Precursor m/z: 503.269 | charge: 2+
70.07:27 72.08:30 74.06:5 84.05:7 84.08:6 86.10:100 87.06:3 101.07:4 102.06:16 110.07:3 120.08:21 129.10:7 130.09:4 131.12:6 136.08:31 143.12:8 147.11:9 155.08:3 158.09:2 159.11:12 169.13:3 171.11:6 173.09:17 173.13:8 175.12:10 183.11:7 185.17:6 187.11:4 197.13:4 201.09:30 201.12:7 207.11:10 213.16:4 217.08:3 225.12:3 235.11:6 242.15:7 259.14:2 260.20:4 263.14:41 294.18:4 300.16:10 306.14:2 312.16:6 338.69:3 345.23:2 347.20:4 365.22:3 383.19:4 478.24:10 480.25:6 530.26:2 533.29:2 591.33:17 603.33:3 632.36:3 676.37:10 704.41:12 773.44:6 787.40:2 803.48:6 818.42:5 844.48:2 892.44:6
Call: ISEPVDAFK [confident]
PTMs: none | Molecular formula: C46H72N10O15 | Explained intensity: 49% | Backbone bonds with an ion: 7 of 8 | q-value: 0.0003 | Precursor neutral mass: 1004.523 Da
Ions assigned: y1 (147.11); y2 (294.18); y3 (365.22); y4 (480.25); y6 (676.37); y6(2+) (338.69); y8 (892.44); b2 (201.12); y1-H2O (129.10); y1-NH3 (130.09); y7-H2O (787.40); b2-H2O (183.11); b3-H2O (312.16); a2 (173.13); int(PV-CO) (169.13); int(PV) (197.13); int(SE) (217.08); int(PVDA) (383.19); int(PVDAF) (530.26); P immonium (70.07); V immonium (72.08); E-H2O immonium (84.05); K-NH3 immonium (84.08); L/I immonium (86.10); E immonium (102.06); F immonium (120.08)

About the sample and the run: The peptides result from digestion with trypsin. MS/MS fragmentation: HCD.